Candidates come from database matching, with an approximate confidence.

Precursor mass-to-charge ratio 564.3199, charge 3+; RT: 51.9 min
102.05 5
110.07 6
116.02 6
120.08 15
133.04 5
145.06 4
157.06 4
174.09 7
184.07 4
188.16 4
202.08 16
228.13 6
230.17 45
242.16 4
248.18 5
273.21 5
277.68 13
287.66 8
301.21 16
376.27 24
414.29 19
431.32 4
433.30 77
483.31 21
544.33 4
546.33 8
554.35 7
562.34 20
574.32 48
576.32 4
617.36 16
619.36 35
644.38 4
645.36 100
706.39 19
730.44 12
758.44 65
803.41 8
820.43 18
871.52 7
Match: [TMT6plex]-ALC[Carbamidomethyl]ALINSGEGK[TMT6plex] (prob. 99%)
Calculated mass: 1689.9489 Da; Share of listed intensity explained: 85%; Bonds covered: 11 of 11; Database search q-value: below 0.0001; Organism: Mus musculus; Precursor neutral mass: 1689.938 Da; Order not fixed by the main ion series: none
Peak identities: Imm-E (102.05) | Imm-C(cam) (133.04) | internal-SG (145.06) | internal-NS-CO (174.09) | internal-NS-H2O (184.07) | internal-NS (202.08) | internal-IN (228.13) | whole tag (230.17) | a1 (273.21) | b1 (301.21) | y1 (376.27) | b2 (414.29) | y2 (433.30) | y3-H2O (544.33) | a3 (546.33) | y3 (562.34) | b3 (574.32) | a4 (617.36) | y4 (619.36) | b4 (645.36) | y5 (706.39) | a5 (730.44) | b5 (758.44) | y6-NH3 (803.41) | y6 (820.43) | b6 (871.52)

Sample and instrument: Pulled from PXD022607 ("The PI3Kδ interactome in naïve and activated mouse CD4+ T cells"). Sampled organism(s): Mus musculus. Conditions of this sample: material: CD4+ T cell blasts; extract: streptavidin affinity purification; mixed: p110δ-AviTag vs control pull-down, unstimulated vs TCR-stimulated. Digested with trypsin. Fragmentation by HCD; spectra measured on Q Exactive Plus.